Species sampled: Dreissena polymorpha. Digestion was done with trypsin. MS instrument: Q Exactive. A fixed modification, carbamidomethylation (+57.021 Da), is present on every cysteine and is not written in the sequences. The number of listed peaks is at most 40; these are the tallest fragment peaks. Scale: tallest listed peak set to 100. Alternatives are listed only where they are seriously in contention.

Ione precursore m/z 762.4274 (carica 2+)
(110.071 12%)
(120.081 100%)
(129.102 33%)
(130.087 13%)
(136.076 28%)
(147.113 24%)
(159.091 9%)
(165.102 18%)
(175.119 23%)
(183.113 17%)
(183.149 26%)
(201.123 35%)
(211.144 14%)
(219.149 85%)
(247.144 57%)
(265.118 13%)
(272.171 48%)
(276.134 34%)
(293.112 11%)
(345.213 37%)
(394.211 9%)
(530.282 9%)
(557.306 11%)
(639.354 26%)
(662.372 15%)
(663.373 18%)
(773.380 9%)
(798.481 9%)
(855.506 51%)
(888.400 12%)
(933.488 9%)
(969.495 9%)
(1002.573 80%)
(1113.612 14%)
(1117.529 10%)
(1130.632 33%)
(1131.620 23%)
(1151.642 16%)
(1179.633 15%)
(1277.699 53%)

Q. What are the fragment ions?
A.
120.081,immonium F
219.149,a2
1002.573,y9
247.144,b2
1277.699,y11
855.506,y8
345.213,y3
276.134,int. FQ
129.102,y1-H2O
1130.632,y10
639.354,y11++
183.149,int. PL-CO
147.113,y1
1151.642,a10
1179.633,b10
211.144,int. PL
1113.612,y10-NH3
130.087,y1-NH3
557.306,y10-NH3++
969.495,b8
394.211,b3
798.481,y7

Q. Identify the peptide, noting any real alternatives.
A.
- FVFQFGSRPLPTK (0.90)